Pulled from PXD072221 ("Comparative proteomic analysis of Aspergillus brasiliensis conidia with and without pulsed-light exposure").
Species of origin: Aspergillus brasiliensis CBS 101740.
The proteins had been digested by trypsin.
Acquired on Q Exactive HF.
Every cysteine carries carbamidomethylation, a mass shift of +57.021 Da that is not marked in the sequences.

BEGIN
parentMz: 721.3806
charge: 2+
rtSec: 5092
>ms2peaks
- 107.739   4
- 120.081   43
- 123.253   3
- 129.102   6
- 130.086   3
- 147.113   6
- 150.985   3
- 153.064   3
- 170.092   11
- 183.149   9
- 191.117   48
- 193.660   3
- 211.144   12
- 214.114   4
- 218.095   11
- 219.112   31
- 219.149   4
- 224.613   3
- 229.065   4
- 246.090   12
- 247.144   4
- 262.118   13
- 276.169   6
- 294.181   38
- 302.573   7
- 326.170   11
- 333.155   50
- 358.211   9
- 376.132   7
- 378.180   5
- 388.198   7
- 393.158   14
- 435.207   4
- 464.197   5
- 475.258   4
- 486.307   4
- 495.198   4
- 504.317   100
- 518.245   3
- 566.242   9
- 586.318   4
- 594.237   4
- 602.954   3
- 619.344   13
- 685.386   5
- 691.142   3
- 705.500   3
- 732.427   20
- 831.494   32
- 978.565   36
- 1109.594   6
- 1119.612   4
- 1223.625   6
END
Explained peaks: y1 (147.113), y2 (294.181), y4 (504.317), y5 (619.344), y6 (732.427), y7 (831.494), y8 (978.565), b2 (219.112), b3 (333.155), b4 (464.197), y1-H2O (129.102), y1-NH3 (130.086), y2-H2O (276.169), y4-H2O (486.307), b5-NH3 (594.237), a2 (191.117), int(PI-CO) (183.149), int(PI) (211.144), int(NM-CO) (218.095), int(FV-CO) (219.149), int(NM) (246.090), int(FV) (247.144), int(FN) (262.118), int(LDP) (326.170), int(PIF) (358.211), int(FNM) (393.158), int(FVLD) (475.258), immonium F (120.081)
Proposed peptide: AFNMFVLDPIFK
Match confidence: near certain, 99%
Formula: C71H104N14O16S; Monoisotopic mass: 1440.7475 Da; Mass error: -0.6 ppm; Explained intensity: 82%; Cleavages seen: 9 of 11; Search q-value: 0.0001; From protein: Elongation factor 2 (ASPBRDRAFT_400991, A0A1L9UWY7); Location: 261-272; Taxon: Aspergillus brasiliensis; Measured neutral mass: 1440.747 Da; Order taken from the database: A1-F2, P9-I10